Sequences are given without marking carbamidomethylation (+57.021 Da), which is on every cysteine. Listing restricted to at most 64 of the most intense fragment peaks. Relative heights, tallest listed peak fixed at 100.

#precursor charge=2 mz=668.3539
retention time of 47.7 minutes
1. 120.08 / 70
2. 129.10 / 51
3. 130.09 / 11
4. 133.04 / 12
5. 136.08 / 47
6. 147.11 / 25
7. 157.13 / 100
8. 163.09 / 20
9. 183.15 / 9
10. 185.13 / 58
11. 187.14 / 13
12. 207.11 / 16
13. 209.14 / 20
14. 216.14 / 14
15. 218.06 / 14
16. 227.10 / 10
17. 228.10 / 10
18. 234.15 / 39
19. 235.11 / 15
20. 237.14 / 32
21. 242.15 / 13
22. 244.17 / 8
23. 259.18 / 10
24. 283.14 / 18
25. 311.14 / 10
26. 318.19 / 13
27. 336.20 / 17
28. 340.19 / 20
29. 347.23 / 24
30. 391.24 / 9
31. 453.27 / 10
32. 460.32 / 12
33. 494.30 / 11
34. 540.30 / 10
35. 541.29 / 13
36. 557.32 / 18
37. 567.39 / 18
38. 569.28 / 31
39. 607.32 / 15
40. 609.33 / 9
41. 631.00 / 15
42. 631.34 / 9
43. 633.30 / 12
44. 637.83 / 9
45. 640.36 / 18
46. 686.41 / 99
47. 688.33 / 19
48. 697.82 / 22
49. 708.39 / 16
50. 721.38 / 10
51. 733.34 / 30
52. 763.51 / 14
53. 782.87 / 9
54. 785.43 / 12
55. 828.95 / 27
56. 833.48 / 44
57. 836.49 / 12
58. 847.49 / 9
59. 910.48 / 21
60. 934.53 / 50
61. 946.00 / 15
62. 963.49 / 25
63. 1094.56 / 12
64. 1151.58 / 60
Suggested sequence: ALGCTFPEILSK
Conf.: 0.99
Modifications: only the fixed ones
Intensity explained: 52%
Cleavages seen: 9 of 11
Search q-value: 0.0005
Observed mass: 1334.693 Da
Termini: one end was not made by the enzyme
Interpreted peaks:
* 120.08 = imm. F
* 129.10 = y1-18
* 130.09 = y1-17
* 133.04 = imm. C(cam)
* 147.11 = y1
* 157.13 = a2
* 185.13 = b2
* 216.14 = y2-18
* 218.06 = internal GC
* 227.10 = internal PE
* 234.15 = y2
* 242.15 = b3
* 340.19 = internal PEI
* 347.23 = y3
* 453.27 = internal PEIL
* 460.32 = y4
* 686.41 = y6
* 833.48 = y7
* 934.53 = y8
* 1094.56 = y9
* 1151.58 = y10

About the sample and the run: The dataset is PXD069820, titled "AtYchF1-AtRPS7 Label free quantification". The sample originates from Arabidopsis thaliana. Sample conditions: material: whole seedlings; time: 11 days old. Peptides were generated by digestion with trypsin. Tandem mass spectra were obtained on Orbitrap Fusion Lumos by means of HCD fragmentation.